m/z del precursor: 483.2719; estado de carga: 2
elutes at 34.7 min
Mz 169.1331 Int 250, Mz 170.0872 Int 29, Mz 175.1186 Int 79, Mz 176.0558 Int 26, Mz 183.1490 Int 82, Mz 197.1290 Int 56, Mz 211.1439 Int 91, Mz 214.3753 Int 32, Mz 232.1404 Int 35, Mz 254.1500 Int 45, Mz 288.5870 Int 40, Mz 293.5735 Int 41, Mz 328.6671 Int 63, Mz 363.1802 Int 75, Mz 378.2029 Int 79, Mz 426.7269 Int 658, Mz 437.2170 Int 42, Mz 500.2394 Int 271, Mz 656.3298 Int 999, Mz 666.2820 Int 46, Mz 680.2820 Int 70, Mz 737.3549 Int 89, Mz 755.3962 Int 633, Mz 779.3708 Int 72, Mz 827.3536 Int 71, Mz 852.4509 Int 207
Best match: LPVGVHMGR, confident
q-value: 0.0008; Measured neutral mass: 964.529 Da
Matched peaks:
| m/z | ion |
|---|---|
| 656.3298 | y6 |
| 426.7269 | y8++ |
| 755.3962 | y7 |
| 500.2394 | y4 |
| 169.1331 | internal-PV-CO |
| 852.4509 | y8 |
| 211.1439 | b2 |
| 183.1490 | a2 |
| 175.1186 | y1 |
| 378.2029 | y7++ |
| 363.1802 | y3 |
| 328.6671 | y6++ |
| 197.1290 | internal-PV |
| 254.1500 | internal-PVG |
| 232.1404 | y2 |

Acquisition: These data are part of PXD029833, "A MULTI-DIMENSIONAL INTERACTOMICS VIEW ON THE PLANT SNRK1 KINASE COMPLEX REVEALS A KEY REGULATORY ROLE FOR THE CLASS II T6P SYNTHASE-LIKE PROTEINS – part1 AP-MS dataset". Sampled organism(s): Arabidopsis thaliana. The enzyme used for digestion was trypsin.